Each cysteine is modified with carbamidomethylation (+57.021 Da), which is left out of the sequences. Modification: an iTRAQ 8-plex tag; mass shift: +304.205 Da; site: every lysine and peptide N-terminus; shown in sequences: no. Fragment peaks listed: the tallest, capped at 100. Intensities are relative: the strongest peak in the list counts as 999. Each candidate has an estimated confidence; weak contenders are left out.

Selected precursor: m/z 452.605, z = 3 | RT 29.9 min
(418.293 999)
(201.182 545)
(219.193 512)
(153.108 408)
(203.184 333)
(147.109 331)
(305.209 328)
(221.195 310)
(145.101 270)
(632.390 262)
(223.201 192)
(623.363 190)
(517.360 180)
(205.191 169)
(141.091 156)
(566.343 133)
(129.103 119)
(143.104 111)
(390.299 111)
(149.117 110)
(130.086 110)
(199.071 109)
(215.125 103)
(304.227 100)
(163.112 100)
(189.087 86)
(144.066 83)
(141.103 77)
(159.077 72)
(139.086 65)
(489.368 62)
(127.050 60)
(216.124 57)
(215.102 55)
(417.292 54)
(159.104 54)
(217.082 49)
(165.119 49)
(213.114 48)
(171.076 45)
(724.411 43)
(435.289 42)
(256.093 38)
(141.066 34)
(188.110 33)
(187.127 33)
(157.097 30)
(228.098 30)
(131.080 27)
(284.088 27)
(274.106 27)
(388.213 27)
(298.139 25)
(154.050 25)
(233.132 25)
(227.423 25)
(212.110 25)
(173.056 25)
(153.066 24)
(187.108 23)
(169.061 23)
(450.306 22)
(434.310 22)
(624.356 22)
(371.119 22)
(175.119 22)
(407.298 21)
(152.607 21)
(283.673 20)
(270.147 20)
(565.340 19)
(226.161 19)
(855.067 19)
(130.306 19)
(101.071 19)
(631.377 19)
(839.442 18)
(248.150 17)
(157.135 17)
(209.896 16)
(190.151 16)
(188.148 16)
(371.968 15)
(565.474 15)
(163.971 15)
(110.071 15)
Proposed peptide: LVDTGDK
Estimated confidence: 0.99
PTMs: only the fixed ones; Theoretical neutral mass: 1354.7918 Da; Source protein: Spectrin beta chain (SPTBN1, A0A8C2XT25); Residues: 1943-1949; Species: Capra hircus; Order not shown by the fragments: none
Identified fragments: b1 (418.29), whole tag (305.21), b3 (632.39), y3 (623.36), b2 (517.36), y2 (566.34), a1 (390.30), a2 (489.37), y4 (724.41), y2++ (283.67), y1++ (226.16), y5 (839.44)

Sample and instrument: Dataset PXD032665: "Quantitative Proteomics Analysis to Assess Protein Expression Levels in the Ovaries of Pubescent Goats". The sample was sourced from Capra hircus. Sample conditions: strain: Anhui white goat; material: ovary; itraq mix: prepubertal and pubertal ovaries. The peptides result from digestion with trypsin. Spectra from Q Exactive HF.